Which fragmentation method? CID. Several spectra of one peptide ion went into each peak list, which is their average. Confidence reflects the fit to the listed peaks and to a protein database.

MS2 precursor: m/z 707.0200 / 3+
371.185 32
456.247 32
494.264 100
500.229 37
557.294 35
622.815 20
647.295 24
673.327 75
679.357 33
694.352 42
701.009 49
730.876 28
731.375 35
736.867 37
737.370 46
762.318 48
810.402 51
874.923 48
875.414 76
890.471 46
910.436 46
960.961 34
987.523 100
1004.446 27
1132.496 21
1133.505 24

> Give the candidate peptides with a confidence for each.
1. TPTAEFDIEQPPVHTPSPR	highly likely

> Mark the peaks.
456.247: y4
557.294: y5
694.352: y6
890.471: y8
987.523: y9
494.264: y9²⁺
622.815: y11²⁺
679.357: y12²⁺
736.867: y13²⁺
810.402: y14²⁺
874.923: y15²⁺
910.436: y16²⁺
960.961: y17²⁺
673.327: y18³⁺
371.185: b4
500.229: b5
647.295: b6
762.318: b7
875.414: b8
1004.446: b9
1132.496: b10
701.009: prec-H2O³⁺
737.370: y13²⁺ 13C
1133.505: b10 13C